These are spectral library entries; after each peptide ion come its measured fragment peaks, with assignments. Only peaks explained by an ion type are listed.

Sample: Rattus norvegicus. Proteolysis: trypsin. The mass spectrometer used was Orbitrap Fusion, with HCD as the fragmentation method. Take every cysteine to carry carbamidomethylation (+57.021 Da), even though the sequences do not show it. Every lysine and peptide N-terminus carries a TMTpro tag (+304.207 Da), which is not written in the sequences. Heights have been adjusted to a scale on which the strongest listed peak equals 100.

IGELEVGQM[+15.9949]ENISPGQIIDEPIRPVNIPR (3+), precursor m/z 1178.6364
175.119	13	y1
255.145	16	y2-NH3
272.172	23	y2
277.085	4	int M[+15.9949]E
283.140	11	int PGQ
305.214	22	tag ion
311.171	5	int PVN
385.256	5	y3
390.304	28	a1
396.224	5	int PGQI
418.298	53	b1
426.264	4	y7^2
475.320	11	b2
499.299	4	y4
531.332	50	y9^2
576.367	8	a3
586.848	18	y10-H2O^2
595.854	100	y10^2
604.362	30	b3
624.335	7	int PGQIID
689.452	4	a4
695.419	29	y6
717.447	18	b4
818.494	4	a5
834.494	4	y7-NH3
846.489	43	b5
907.517	14	y16^2
908.019	19	y16^2+i
917.563	4	a6
945.557	25	b6
951.033	6	y17^2
951.535	12	y17^2+i
1002.578	9	b7
1044.632	7	y9-NH3
1061.657	9	y9
1157.302	6	precursor-CH4SO^3
1172.690	4	y10-H2O
1173.681	6	y10-NH3
1190.700	26	y10
Est. probability: 99%

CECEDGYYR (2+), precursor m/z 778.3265
136.076	22	Y immonium
158.092	7	y1-NH3
175.119	46	y1
290.080	5	int EC
305.214	11	tag ion
321.156	14	y2-NH3
338.182	4	y2
437.250	3	a1
465.245	7	b1
501.244	3	y3
541.240	6	y4-NH3
558.267	100	y4
566.293	5	a2
594.288	7	b2
673.295	12	y5
754.319	4	b3
883.362	3	b4
962.366	6	y7
998.388	9	b5
1055.407	11	b6
1190.476	4	a7
1218.469	4	b7
Est. probability: 99%

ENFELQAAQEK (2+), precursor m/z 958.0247
305.215	60	tag ion
406.262	31	a1
434.257	58	b1
451.320	100	y1
548.301	55	b2
580.362	46	y2
667.373	26	a3
695.370	34	b3
708.421	30	y3
779.458	45	y4
796.415	25	a4
824.411	81	b4
850.497	47	y5
937.498	22	b5
978.553	20	y6
1065.554	40	b6
1091.638	14	y7
1092.641	16	y7+i
1136.589	26	b7
1137.595	30	b7+i
1207.625	11	b8
Est. probability: 99%

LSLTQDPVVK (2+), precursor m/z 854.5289
169.134	3	int PV-CO
197.128	5	int PV
296.197	2	int PVV
305.214	29	tag ion
312.156	3	int DPV
345.141	5	int TQD
390.303	21	a1
418.298	54	b1
451.320	82	y1
477.336	2	a2
487.320	4	b2-H2O
505.330	31	b2
550.388	36	y2
590.419	9	a3
600.404	7	b3-H2O
618.414	23	b3
649.456	5	y3
701.452	4	b4-H2O
719.462	15	b4
746.509	100	y4
829.510	3	b5-H2O
845.521	3	precursor-H2O^2
847.520	11	b5
861.536	7	y5
945.522	3	b6-NH3
962.547	73	b6
989.594	4	y6
1059.597	4	b7
1090.641	5	y7
1130.674	4	a8
1158.668	11	b8
1257.737	9	b9
1290.757	5	y9
Est. probability: 99%